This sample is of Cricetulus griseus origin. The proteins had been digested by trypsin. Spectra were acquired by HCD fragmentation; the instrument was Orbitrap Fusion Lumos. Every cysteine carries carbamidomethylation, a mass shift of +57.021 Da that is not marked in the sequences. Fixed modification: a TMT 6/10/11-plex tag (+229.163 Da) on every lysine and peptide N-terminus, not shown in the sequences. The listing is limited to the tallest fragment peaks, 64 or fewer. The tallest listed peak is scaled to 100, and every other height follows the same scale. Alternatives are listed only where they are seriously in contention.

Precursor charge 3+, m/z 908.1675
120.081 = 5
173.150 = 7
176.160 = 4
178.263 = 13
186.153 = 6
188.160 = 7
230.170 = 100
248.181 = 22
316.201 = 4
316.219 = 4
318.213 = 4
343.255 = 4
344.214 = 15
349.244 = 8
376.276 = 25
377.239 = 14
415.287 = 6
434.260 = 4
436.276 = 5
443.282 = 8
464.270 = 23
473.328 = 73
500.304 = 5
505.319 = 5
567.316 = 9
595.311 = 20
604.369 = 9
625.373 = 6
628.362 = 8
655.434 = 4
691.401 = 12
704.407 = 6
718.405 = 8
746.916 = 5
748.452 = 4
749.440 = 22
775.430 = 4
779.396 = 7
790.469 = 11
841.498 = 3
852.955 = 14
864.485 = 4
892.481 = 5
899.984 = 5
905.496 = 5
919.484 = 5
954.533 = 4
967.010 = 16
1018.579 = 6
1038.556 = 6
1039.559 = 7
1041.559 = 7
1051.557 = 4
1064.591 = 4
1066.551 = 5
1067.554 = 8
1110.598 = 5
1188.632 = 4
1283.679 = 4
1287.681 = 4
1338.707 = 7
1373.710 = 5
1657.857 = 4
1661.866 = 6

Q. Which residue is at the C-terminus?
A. It is lysine (K).

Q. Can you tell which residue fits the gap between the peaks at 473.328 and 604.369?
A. Measured gap 131.041 versus residue mass 131.040: a match to methionine (M).

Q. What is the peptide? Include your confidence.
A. FSMPSLKGEGPDLDVSMPK (confidence 0.99)

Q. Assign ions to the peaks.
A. y1 (376.276), y2 (473.328), y3 (604.369), y4 (691.401), y5 (790.469), y6 (905.496), y7 (1018.579), y10 (1287.681), y16(2+) (1064.591), b1 (377.239), b2 (464.270), b3 (595.311), b5 (779.396), b6 (892.481), b7(2+) (625.373), b9(2+) (718.405), b10(2+) (746.916), b12(2+) (852.955), b14(2+) (967.010), b16-17(2+) (1051.557), a1 (349.244), a2 (436.276), a6 (864.485), int(KG) (415.287), int(PSLK) (655.434), int(PSLKGE) (841.498), imm F (120.081), intact tag (230.170)
Apparently also in the isolation window: NVGQFSGFPFEK [z=2] - b2 (443.282), b3 (500.304), y2 (505.319), b4 (628.362), y4 (749.440), b5 (775.430), b7 (919.484), b8 (1066.551)